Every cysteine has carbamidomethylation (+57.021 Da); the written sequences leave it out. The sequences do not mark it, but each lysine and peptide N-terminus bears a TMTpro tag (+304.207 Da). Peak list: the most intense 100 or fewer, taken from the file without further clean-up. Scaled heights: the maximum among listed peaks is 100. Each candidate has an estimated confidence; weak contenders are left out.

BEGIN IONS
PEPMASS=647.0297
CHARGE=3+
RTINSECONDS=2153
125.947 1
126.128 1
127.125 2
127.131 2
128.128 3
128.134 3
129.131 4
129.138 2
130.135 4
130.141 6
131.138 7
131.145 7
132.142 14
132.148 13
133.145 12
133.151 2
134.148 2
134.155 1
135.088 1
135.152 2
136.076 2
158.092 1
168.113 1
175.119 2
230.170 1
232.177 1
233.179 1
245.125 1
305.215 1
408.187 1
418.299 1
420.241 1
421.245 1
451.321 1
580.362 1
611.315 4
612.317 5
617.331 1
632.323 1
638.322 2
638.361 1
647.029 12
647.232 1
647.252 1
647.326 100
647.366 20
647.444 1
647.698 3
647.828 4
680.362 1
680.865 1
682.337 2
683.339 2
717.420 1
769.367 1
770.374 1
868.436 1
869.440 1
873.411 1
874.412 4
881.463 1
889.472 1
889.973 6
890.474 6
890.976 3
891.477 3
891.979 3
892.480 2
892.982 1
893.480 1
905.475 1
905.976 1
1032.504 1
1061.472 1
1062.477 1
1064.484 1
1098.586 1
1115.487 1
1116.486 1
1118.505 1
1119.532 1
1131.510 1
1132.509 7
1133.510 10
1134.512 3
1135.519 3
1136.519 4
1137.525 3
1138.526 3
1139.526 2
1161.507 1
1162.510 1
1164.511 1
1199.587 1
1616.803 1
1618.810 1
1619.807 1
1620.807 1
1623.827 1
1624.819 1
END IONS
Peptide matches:
#1 INANIREEDEK | 90%
Formula: C70[13C]14H141N19[15N]4O28
Monoisotopic mass: 1938.0667 Da
Explained intensity: 30%
Bond coverage: 4 of 10
Order not shown by the fragments: N2-N4, I5-D9
Marked peaks:
  451.321 y1
  580.362 y2
  418.299 b1
  717.420 b4
  680.362 b9^2+
  647.029 precursor^3+
  305.215 cleaved tag
  126.128 tag reporter
  127.125 tag reporter
  127.131 tag reporter
  128.128 tag reporter
  128.134 tag reporter
  129.131 tag reporter
  129.138 tag reporter
  130.135 tag reporter
  130.141 tag reporter
  131.138 tag reporter
  131.145 tag reporter
  132.142 tag reporter
  132.148 tag reporter
  133.145 tag reporter
  133.151 tag reporter
  134.148 tag reporter
  134.155 tag reporter
  135.152 tag reporter
  680.865 b9^2+ isotope

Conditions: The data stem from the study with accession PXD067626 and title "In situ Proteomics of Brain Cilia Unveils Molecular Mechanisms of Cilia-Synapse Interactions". The sample derives from Mus musculus. Recorded for this sample: extract: streptavidin-enriched biotinylated proteins; fraction: fraction 3. Proteins were proteolysed with trypsin. The fragments were produced by HCD.